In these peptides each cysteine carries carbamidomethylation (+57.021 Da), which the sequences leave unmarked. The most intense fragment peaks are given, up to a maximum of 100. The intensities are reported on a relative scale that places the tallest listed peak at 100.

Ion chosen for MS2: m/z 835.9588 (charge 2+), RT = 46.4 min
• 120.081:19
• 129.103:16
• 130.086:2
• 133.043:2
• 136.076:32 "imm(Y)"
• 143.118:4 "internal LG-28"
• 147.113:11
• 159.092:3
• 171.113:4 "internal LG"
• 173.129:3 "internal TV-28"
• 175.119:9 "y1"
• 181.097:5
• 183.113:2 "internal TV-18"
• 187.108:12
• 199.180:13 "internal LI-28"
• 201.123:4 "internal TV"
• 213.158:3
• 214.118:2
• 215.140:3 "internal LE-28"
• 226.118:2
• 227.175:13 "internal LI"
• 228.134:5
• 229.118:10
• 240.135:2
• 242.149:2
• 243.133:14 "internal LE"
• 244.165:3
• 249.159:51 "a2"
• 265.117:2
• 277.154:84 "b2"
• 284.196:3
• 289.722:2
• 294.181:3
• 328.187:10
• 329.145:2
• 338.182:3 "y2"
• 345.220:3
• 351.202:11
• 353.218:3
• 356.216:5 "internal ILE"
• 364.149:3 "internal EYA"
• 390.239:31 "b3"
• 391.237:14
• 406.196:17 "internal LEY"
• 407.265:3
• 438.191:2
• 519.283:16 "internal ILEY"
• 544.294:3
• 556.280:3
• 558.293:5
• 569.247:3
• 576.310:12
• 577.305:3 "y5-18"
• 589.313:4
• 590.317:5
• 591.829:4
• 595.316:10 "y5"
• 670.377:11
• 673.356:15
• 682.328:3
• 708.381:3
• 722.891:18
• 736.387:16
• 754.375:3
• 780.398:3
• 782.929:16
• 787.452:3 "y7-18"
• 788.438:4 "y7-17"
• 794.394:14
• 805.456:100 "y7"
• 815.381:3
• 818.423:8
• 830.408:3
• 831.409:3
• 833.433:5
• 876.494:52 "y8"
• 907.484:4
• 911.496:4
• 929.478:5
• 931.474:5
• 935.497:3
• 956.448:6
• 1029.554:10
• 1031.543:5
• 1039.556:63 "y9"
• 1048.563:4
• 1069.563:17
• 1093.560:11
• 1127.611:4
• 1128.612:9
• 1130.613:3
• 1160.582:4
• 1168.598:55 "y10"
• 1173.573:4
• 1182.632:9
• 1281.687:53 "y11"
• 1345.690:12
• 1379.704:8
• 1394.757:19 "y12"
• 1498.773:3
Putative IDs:
1. YLILEYAPLGTVYR, probability 99%
Elemental formula: C81H123N17O21
Monoisotopic mass: 1669.9079 Da
Mass error: -2.9 ppm
Intensity explained: 60%
Source protein: Aurora kinase A (AURKA, O14965)
Residues: 207-220
Organism: Homo sapiens
Order not shown by the fragments: Y1-L2, P8-L9, G10-V12

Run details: organism=Homo sapiens. The sample: run type: fraction series; strain: MHCC97H; material: cells; health: hepatocellular carcinoma; method: Q Exactive, data-dependent LC-MS/MS; fraction: fraction 17. The method of fragmentation was HCD.